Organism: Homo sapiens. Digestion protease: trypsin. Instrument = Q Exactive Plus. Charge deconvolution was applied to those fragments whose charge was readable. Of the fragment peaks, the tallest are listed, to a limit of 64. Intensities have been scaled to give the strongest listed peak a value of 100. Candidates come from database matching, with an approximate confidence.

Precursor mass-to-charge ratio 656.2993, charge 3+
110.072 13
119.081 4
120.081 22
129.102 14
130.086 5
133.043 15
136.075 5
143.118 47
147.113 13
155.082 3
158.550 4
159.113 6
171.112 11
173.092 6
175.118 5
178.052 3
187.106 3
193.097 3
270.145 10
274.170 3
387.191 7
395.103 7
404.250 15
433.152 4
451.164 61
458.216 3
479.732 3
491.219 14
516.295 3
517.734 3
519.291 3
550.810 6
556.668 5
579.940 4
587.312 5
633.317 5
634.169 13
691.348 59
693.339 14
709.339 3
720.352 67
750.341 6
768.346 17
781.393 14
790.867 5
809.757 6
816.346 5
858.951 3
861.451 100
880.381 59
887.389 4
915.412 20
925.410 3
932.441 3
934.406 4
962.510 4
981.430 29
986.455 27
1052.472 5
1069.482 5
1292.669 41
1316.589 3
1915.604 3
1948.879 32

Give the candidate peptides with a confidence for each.
VSDEHSLFATC[+57.0215]SNDGTVK - 99%

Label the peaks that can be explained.
y1 147.113; y4 404.250; y6 633.317; y7 720.352; y8 880.381; y9 981.430; y9++ 491.219; y10 1052.472; y17++ 934.406; b2 187.106; b7 768.346; b8 915.412; b8++ 458.216; b9 986.455; y1-H2O 129.102; y1-NH3 130.086; y10-H2O++ 517.734; y17-H2O++ 925.410; b7-H2O 750.341; b10-H2O 1069.482; a2 159.113; imm. H 110.072; imm. F 120.081; imm. C(cam) 133.043

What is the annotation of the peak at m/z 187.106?
The peak at m/z 187.106 belongs to b2, i.e. the first 2 residues (VS), charge 1+.

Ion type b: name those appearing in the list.
b2, b7, b8 and b9.

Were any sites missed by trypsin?
No missed sites.

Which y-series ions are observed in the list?
y1, y4, y6, y7, y8, y9, y10 and y17.